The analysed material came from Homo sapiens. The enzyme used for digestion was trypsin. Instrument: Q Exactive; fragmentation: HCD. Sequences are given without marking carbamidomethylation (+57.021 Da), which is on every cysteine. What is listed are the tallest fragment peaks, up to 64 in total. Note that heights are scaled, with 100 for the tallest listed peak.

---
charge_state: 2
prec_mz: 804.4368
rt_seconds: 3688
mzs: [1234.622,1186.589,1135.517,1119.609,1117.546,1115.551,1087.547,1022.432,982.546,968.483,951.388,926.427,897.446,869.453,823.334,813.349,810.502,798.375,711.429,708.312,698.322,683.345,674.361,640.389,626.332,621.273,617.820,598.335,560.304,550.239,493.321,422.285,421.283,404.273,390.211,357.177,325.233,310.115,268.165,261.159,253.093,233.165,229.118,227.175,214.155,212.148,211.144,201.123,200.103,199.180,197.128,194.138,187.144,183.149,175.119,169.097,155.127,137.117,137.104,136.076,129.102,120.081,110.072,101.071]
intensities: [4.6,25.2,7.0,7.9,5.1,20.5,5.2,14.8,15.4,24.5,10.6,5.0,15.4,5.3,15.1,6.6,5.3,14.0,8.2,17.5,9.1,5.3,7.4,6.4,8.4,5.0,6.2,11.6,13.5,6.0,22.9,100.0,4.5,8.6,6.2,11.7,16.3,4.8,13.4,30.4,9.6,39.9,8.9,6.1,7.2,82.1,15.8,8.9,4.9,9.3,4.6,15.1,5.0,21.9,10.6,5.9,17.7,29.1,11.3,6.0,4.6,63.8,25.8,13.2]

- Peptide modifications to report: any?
  Yes. What should be reported: a heavy SILAC label on K15.

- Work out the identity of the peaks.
  110.072 imm. H, 120.081 imm. F, 137.117 y1-H2O, 155.127 y1, 169.097 internal AP, 183.149 internal PL-CO, 194.138 y2-H2O, 199.180 internal LL-CO, 201.123 internal LD-CO, 211.144 internal PL, 212.148 y2, 227.175 internal LL, 229.118 internal LD, 233.165 a2, 253.093 internal DH, 261.159 b2, 268.165 internal PLG, 310.115 internal DHG, 325.233 y3, 404.273 y4-H2O, 422.285 y4, 493.321 y5, 560.304 y11 2+, 598.335 a5, 617.820 y12 2+, 626.332 b5, 640.389 y6, 674.361 y13 2+, 683.345 b6, 711.429 y7, 798.375 b7, 810.502 y8, 869.453 a8, 897.446 b8, 968.483 b9, 982.546 y10, 1115.551 b10, 1119.609 y11, 1186.589 b11, 1234.622 y12

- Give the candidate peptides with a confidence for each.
  FLLDHGDVAFAPLGK[Label:13C(6)15N(2)] - 99%

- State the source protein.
  TATA box-binding protein-associated factor RNA polymerase I subunit C (TAF1C, Q15572), residues 110 to 124.

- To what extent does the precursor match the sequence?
  Calculation gives m/z 804.4372, hence an error of -0.5 ppm.

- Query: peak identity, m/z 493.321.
  m/z 493.321 is y5: the last 5 residues (APLGK), charge 1+.

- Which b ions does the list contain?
  b2, b5, b6, b7, b8, b9, b10 and b11.